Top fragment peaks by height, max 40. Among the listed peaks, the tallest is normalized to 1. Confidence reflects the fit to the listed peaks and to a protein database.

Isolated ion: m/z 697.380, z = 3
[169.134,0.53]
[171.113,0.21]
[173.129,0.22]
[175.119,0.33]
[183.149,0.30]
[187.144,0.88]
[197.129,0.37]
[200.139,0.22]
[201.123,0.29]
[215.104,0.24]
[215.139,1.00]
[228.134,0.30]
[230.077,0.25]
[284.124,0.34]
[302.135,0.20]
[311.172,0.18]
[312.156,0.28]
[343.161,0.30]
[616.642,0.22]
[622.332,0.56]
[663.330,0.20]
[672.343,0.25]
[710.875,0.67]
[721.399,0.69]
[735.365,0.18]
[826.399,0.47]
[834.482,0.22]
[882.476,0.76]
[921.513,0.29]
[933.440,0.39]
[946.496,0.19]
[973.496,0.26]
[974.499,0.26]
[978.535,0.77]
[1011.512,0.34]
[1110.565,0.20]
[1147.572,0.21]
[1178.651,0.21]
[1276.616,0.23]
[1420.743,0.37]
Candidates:
1. TLIDNLPVNVYIKDTESR - strong, 90%
Mods: none
Formula: C92H152N24O31
Precursor neutral mass: 2089.118 Da
Fragment matches:
y1	175.12
a2	187.14
b2-18	197.13
b2	215.14
int PVN	311.17
int IDN	343.16
y12^2	710.88
y6	735.37
y8	1011.51
y12	1420.74

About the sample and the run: The material is from Maribacter sp. MAR_2009_72. The protein sample was treated with trypsin for digestion. These are HCD spectra acquired on Q Exactive HF.